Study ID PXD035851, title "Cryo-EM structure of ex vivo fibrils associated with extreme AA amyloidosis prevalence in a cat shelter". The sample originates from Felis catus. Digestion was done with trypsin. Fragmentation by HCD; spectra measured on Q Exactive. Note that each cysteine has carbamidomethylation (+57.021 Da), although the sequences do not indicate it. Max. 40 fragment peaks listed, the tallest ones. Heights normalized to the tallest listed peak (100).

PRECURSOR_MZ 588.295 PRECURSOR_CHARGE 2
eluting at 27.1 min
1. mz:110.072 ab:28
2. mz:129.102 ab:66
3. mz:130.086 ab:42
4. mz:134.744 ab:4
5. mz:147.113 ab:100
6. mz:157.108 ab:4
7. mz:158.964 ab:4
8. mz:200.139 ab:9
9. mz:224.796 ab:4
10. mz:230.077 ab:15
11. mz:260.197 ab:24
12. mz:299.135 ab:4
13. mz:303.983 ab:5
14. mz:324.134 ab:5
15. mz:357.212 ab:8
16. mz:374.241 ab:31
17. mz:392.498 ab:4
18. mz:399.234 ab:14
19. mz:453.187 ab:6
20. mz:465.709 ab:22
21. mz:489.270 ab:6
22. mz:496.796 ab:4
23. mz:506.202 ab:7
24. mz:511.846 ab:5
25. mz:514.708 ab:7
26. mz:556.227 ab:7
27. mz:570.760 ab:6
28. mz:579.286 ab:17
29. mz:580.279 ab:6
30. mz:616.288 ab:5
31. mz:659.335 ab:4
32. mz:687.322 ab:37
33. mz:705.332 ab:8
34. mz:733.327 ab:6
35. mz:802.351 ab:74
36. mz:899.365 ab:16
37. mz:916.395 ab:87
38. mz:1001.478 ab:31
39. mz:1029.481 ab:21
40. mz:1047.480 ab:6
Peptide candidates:
1. RLECGAN[+0.9840]NIK 99%
Formula: C47H82N16O17S
Share of listed intensity explained: 79%
Bond coverage: 6 of 9
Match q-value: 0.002
Taxon: Felis catus
Fragment matches:
147.113,y(1)+
916.395,b(8)+
802.351,b(7)+
129.102,y(1)-H2O+
130.086,y(1)-NH3+
687.322,b(6)+
1001.478,y(9)-H2O+
374.241,y(3)+
260.197,y(2)+
1029.481,b(9)+
579.286,precursor-H2O++
899.365,b(8)-NH3+
230.077,int N[+0.9840]N
399.234,b(3)+
357.212,y(3)-NH3+
489.270,y(4)+
616.288,b(5)+